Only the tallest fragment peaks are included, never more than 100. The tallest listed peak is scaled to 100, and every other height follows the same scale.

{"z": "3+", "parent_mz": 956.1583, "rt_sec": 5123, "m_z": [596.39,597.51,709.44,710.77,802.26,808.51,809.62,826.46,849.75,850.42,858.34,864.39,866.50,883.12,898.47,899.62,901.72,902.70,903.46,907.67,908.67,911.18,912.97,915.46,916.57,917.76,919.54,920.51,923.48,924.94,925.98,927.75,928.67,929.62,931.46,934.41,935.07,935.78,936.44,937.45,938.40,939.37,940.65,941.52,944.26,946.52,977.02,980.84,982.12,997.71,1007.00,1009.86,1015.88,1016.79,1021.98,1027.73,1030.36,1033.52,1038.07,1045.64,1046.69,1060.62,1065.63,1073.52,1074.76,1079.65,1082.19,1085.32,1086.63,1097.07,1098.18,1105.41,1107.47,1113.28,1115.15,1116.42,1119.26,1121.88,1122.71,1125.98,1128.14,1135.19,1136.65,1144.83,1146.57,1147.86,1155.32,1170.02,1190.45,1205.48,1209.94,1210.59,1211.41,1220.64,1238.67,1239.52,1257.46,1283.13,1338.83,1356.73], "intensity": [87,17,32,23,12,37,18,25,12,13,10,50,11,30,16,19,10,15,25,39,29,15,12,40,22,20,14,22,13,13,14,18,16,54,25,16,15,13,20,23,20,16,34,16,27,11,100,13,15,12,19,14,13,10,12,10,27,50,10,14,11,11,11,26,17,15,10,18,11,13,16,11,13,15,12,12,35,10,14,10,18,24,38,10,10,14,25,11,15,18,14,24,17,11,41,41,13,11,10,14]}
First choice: (cam)-GYLGPEQLPDC(cam)LKGC(cam)DVVVIPAGVPR, possible, 45% or GYLGPE(cam)QLPDC(cam)LKGC(cam)DVVVIPAGVPR, unlikely, 25% or something else, unlikely, 30%
The doubt is over which residue is modified.
Precursor neutral mass: 2865.453 Da
Marked peaks for the leading candidate: 596.39 is y6, 709.44 is y7, 808.51 is y8, 907.67 is y9, 1033.52 is y19²⁺, 1097.07 is y20²⁺, 1238.67 is y23²⁺, 915.46 is b8, 1079.65 is b19²⁺, 898.47 is b8-NH3, 597.51 is y6 M+1, 809.62 is y8 M+1, 908.67 is y9 M+1, 916.57 is b8 M+1

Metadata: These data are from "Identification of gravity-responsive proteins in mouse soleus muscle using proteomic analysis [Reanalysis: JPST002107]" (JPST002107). Source species: Mus musculus. Soleus muscle proteins, apparently split into soluble and insoluble fractions, tryptic digestion, LC-MS/MS data-dependent acquisition on LTQ Orbitrap Elite; Mascot search against UniProt, 1% FDR; label-free quantification in Progenesis. Sample conditions: strain: C57BL/6J; material: soleus muscle; treatment: hypergravity. Proteins were subjected to digestion with trypsin. Analysis was carried out on LTQ Orbitrap Elite. Expect fragment mass errors of up to 0.5 m/z.